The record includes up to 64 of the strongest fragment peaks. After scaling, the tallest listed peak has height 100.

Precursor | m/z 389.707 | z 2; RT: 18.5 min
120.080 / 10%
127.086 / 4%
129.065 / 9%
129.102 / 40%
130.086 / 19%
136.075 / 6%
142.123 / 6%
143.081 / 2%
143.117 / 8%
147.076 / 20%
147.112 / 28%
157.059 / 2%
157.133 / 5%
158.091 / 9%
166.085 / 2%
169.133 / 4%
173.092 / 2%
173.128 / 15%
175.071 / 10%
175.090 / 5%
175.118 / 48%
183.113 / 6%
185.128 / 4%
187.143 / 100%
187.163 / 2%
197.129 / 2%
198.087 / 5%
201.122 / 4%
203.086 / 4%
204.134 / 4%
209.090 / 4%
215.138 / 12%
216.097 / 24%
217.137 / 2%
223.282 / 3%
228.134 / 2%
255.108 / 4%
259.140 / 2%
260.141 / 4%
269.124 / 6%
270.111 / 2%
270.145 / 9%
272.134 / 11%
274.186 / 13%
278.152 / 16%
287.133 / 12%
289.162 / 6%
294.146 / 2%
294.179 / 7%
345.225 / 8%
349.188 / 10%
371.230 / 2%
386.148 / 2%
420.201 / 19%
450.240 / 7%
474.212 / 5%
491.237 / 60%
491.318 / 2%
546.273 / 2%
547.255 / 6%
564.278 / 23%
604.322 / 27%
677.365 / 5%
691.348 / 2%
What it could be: {"TLNTAMK": 0.99}
Modified residues: none | Formula: C32H59N9O11S | Calculated mass: 777.4055 Da | Share of listed intensity explained: 41% | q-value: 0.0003 | Taxon: Mus musculus | Order not fixed by the main ion series: none
Peak annotations: 129.10 y1-H2O, 130.09 y1-NH3, 147.11 y1, 187.14 a2, 197.13 b2-H2O, 215.14 b2, 260.14 y2-H2O, 269.12 internal NTA-H2O, 278.15 y2, 287.13 internal NTA, 349.19 y3, 450.24 y4, 546.27 y5-H2O, 547.26 y5-NH3, 564.28 y5, 677.37 y6
Looks chimeric with: SSLAMNR/2 at m/z 389.69, with 175.07 b2, 175.12 y1, 289.16 y2, 420.20 y3, 491.24 y4, 604.32 y5, 691.35 y6

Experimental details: The biological material was derived from Mus musculus. Sample details: material: male germ cells; fraction: fraction 2. Protein cleavage by trypsin. The instrument was Q Exactive HF, and the fragmentation method was HCD.